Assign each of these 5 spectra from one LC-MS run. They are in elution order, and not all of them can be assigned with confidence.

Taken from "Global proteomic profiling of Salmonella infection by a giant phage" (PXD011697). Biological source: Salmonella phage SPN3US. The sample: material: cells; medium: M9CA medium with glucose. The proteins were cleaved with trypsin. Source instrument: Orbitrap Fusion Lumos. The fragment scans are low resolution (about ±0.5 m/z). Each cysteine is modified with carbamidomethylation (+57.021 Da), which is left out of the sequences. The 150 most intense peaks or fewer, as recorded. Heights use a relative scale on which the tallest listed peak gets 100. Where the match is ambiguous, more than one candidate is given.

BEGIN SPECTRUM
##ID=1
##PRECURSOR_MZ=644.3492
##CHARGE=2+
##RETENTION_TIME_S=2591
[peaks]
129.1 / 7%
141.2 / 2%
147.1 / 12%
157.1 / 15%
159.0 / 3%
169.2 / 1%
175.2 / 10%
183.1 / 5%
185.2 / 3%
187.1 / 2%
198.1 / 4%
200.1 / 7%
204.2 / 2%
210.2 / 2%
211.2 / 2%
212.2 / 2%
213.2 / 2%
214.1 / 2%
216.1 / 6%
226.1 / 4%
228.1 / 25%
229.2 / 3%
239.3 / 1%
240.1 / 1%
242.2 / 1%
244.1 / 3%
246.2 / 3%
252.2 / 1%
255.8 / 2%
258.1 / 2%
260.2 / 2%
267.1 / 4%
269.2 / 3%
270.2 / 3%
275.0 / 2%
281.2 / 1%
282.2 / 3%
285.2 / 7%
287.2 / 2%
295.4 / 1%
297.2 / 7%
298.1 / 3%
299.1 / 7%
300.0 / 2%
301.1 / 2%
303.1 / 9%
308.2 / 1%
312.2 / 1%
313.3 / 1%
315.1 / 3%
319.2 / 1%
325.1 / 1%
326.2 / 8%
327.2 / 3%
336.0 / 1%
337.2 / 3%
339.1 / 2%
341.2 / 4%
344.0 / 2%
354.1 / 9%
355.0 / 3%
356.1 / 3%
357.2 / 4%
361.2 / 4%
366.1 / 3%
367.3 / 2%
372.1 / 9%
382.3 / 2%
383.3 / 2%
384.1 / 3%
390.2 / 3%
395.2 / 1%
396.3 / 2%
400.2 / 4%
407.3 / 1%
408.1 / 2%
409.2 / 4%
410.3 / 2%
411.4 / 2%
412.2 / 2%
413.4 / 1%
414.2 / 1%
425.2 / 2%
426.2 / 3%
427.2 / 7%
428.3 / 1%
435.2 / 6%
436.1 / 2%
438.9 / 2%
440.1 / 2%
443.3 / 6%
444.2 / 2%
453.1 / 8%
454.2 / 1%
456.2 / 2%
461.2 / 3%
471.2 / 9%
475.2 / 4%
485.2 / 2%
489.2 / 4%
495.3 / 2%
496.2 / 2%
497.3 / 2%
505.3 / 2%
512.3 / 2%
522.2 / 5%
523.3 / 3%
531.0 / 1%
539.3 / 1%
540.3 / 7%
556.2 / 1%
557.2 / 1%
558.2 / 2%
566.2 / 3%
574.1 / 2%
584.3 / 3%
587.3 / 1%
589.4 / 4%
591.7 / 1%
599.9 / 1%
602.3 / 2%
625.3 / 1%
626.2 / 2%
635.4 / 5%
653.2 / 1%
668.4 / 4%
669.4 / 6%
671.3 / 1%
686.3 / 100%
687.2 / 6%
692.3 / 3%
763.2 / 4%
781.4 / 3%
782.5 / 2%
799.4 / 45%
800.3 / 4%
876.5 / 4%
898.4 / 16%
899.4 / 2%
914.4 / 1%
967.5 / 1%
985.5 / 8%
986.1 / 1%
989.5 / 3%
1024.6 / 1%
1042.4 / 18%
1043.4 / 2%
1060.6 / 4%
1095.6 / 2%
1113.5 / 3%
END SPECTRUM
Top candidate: SSAGSVLPNNTLK
Confidence: 99%
Ion assignments:
m/z 686.3: y6
m/z 799.4: y7
m/z 228.1: b3-H2O
m/z 1042.4: y10
m/z 898.4: y8
m/z 157.1: b2-H2O
m/z 147.1: y1 or a2
m/z 175.2: b2
m/z 303.1: b4
m/z 372.1: b5-H2O
m/z 471.2: b6-H2O
m/z 985.5: y9
m/z 285.2: b4-H2O
m/z 687.2: y6+i
m/z 668.4: y6-H2O
m/z 475.2: y4
m/z 800.3: y7+i
m/z 489.2: b6
m/z 589.4: y5
m/z 361.2: y3
m/z 584.3: b7-H2O
m/z 390.2: b5
m/z 781.4: y7-H2O
m/z 1043.4: y10+i
m/z 602.3: b7
m/z 260.2: y2

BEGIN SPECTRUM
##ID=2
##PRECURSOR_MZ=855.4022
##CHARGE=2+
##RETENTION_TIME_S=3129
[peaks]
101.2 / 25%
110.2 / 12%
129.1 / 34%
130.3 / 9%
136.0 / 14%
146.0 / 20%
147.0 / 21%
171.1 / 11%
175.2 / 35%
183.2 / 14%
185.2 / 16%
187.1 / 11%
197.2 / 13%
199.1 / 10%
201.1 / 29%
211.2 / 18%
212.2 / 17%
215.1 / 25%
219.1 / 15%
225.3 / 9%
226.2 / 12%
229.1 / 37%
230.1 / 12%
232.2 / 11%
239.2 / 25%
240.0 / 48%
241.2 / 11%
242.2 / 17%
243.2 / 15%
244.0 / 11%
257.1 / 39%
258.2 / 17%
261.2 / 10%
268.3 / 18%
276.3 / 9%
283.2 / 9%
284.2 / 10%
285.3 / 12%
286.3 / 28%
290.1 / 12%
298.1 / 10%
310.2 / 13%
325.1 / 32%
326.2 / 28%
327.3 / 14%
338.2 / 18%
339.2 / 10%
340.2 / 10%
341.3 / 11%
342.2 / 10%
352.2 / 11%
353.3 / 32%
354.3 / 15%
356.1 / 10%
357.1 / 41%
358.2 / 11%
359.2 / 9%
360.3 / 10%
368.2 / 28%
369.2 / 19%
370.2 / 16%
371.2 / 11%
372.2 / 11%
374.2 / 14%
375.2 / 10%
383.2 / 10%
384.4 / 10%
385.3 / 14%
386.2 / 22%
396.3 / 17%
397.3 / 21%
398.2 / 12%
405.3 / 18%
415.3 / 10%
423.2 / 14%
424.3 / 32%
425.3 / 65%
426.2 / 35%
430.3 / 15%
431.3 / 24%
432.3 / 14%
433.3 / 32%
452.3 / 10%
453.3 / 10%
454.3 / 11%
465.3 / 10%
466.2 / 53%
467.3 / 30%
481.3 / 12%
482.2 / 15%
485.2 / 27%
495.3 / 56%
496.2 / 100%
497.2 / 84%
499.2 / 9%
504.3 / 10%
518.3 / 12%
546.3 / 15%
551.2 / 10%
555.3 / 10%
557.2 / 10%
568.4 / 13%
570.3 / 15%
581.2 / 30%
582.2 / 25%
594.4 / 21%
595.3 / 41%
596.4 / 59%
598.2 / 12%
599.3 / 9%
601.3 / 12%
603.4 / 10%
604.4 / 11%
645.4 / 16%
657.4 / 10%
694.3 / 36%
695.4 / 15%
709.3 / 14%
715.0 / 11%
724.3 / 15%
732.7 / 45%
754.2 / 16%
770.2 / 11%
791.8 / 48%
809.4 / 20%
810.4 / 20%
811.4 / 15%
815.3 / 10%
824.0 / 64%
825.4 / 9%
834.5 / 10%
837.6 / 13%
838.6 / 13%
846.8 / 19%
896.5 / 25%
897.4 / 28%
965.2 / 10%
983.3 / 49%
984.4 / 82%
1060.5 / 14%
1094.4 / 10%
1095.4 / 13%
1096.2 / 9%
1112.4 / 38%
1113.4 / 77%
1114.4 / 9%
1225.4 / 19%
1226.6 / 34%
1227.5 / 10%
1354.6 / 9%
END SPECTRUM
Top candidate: VQ[+0.9840]QQLESSDLDQYR
Confidence: 90%
Ion assignments:
m/z 466.2: y3
m/z 983.3: y8
m/z 357.1: b3
m/z 1112.4: y9
m/z 229.1: b2
m/z 694.3: y5
m/z 175.2: y1
m/z 581.2: y4 or b5-NH3
m/z 201.1: a2
m/z 485.2: b4
m/z 896.5: y7
m/z 809.4: y6
m/z 338.2: y2
m/z 695.4: y5+i
m/z 570.3: a5
m/z 709.3: b6-H2O
m/z 136.0: imm. Y
m/z 1095.4: y9-NH3
m/z 598.2: b5
m/z 358.2: b3+i
m/z 1094.4: y9-H2O
m/z 1096.2: y9-NH3+i
m/z 1354.6: b12-H2O

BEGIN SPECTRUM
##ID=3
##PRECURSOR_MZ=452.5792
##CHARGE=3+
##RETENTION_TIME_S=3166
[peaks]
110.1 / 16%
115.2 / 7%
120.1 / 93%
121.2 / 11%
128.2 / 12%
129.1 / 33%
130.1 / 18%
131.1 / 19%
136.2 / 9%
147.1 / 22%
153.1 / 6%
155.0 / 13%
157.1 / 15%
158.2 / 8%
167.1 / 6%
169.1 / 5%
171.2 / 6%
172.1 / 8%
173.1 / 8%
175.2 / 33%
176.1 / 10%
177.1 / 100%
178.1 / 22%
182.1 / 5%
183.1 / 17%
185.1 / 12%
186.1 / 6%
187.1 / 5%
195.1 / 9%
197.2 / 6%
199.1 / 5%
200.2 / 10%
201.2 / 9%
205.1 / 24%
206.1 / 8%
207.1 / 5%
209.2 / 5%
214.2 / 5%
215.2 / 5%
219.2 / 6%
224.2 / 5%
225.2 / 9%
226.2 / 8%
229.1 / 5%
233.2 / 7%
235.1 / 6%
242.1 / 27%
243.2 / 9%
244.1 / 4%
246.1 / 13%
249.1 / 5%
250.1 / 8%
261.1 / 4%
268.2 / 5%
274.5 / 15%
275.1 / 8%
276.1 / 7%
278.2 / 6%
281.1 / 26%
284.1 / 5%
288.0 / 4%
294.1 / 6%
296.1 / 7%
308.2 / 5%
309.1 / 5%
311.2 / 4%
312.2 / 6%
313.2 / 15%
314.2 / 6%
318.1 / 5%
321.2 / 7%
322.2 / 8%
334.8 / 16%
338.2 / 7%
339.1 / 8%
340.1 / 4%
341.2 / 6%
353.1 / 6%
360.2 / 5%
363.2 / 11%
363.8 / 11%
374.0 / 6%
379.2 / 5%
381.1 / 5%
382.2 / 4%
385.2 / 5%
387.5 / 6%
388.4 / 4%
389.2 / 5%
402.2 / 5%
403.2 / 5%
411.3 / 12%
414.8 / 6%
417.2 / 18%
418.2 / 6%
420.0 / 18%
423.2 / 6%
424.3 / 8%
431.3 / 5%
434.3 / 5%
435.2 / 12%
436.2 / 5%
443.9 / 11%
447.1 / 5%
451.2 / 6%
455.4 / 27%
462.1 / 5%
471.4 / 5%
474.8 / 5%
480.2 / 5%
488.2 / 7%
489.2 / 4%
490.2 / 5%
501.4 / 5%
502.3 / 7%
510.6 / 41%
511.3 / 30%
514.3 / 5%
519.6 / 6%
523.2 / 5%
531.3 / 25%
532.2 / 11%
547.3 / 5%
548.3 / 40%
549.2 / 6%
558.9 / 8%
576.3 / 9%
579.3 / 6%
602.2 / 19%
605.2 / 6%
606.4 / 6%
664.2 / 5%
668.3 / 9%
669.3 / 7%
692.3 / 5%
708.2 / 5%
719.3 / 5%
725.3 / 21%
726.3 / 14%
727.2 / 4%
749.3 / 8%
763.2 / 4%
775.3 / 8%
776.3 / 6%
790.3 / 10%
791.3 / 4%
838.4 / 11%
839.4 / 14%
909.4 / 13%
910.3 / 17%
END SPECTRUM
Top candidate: GFLQALGHNGNVK selected as M+1
Confidence: 98%
Ion assignments:
m/z 177.1: a2
m/z 120.1: imm. F
m/z 129.1: y1-H2O
m/z 455.4: y9^2
m/z 531.3: y5
m/z 205.1: b2
m/z 147.1: y1
m/z 725.3: y7
m/z 420.0: y8^2
m/z 417.2: y4
m/z 110.1: imm. H
m/z 334.8: y6^2
m/z 246.1: y2
m/z 909.4: y9
m/z 363.2: y7^2
m/z 838.4: y8
m/z 532.2: y5+i
m/z 668.3: y6
m/z 576.3: y11^2
m/z 360.2: y3
m/z 318.1: b3

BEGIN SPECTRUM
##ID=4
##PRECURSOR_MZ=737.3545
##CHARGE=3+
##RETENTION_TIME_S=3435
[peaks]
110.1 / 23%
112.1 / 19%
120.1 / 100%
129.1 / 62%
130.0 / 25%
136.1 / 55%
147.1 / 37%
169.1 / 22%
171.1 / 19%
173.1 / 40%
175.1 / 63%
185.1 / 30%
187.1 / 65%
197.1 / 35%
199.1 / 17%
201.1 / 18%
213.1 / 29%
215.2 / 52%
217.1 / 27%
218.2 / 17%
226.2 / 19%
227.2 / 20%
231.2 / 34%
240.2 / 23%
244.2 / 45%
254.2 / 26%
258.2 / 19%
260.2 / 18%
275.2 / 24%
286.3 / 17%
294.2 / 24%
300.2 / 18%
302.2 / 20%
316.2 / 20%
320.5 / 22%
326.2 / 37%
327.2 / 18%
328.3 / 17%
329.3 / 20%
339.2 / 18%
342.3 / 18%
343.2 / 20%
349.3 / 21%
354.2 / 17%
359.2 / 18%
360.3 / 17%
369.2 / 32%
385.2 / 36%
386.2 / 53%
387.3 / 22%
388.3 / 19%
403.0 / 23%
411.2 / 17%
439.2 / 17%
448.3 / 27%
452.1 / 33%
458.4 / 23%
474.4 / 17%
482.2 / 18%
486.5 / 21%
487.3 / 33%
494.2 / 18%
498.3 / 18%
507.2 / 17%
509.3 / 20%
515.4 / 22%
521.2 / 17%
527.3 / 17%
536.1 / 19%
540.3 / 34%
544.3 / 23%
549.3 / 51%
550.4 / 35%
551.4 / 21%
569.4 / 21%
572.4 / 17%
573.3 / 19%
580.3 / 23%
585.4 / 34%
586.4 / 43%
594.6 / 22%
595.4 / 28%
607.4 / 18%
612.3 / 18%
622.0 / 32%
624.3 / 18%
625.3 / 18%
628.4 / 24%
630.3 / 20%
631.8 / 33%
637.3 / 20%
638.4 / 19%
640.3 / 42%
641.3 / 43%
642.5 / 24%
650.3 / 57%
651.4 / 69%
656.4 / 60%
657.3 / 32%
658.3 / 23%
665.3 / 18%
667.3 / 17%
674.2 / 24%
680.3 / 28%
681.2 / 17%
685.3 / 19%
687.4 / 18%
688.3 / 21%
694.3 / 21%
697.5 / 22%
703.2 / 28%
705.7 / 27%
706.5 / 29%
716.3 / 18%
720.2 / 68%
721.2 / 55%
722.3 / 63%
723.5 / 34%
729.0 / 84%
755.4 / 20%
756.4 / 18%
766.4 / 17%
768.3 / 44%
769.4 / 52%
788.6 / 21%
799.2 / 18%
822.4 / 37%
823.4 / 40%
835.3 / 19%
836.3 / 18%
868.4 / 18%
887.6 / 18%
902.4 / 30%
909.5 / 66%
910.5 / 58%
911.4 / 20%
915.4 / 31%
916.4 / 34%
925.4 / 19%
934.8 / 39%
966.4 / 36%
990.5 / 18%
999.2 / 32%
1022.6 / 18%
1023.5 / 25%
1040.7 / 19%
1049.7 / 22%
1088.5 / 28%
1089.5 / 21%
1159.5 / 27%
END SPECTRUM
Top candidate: PREDAAQFN[+0.9840]GTLSTATYPNR
Confidence: 55%
Alternatives: PREDAAQ[+0.9840]FNGTLSTATYPNR [40%]
The fragments leave the site open.
Ion assignments (first sequence):
m/z 120.1: imm. F
m/z 651.4: b12^2
m/z 909.5: y8
m/z 722.3: y13^2
m/z 175.1: y1
m/z 650.3: y5
m/z 136.1: imm. Y
m/z 386.2: y3
m/z 549.3: y4
m/z 768.3: b7
m/z 640.3: b6
m/z 822.4: y7
m/z 915.4: b8
m/z 254.2: b2
m/z 458.4: b8^2
m/z 544.3: b10^2
m/z 226.2: a2
m/z 498.3: b4
m/z 1022.6: y9

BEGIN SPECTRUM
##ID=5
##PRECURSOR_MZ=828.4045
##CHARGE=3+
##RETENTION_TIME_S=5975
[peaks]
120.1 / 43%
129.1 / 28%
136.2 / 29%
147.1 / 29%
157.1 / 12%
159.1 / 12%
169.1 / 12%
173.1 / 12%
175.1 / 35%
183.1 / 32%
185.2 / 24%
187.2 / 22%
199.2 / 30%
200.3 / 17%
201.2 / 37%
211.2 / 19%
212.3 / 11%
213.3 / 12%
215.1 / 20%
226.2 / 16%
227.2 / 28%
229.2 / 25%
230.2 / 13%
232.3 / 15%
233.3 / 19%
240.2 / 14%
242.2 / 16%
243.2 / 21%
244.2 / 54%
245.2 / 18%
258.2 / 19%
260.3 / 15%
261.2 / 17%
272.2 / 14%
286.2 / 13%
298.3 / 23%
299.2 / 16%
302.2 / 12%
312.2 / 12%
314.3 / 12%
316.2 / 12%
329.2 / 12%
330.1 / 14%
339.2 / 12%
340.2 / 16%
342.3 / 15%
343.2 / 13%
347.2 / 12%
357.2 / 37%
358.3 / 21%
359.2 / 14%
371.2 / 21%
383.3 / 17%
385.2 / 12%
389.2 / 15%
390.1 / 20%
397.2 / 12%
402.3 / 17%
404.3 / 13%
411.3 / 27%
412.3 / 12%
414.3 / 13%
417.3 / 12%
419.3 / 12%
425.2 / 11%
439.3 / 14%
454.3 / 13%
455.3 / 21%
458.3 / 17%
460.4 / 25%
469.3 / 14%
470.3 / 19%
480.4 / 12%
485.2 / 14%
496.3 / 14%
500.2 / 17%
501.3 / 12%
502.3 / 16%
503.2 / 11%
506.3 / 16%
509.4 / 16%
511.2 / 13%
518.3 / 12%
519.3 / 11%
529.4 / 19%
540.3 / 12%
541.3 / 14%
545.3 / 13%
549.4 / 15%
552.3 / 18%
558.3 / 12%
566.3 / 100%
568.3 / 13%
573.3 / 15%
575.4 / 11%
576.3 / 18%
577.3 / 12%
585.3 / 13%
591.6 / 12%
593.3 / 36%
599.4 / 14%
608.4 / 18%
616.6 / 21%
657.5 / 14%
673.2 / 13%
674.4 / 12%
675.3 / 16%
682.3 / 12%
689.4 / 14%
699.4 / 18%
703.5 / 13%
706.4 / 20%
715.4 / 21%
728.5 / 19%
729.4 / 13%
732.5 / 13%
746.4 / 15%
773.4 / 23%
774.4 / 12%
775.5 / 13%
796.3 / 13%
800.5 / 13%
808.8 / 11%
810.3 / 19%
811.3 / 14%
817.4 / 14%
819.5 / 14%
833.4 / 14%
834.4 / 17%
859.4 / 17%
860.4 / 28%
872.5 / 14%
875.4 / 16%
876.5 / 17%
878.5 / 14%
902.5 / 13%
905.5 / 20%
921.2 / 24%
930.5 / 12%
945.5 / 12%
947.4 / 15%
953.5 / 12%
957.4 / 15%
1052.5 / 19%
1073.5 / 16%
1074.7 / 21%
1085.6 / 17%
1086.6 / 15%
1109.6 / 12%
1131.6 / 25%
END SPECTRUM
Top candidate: SEPPYQALSDDQVFAQISFSPR selected as M+1
Confidence: 99%
Ion assignments:
m/z 120.1: imm. F
m/z 593.3: y5
m/z 175.1: y1
m/z 136.2: imm. Y
m/z 411.3: b4
m/z 773.4: b7
m/z 905.5: y8
m/z 706.4: y6
m/z 1052.5: y9
m/z 834.4: y7
m/z 506.3: y4
m/z 272.2: y2
m/z 286.2: a3
m/z 774.4: b7+i
m/z 314.3: b3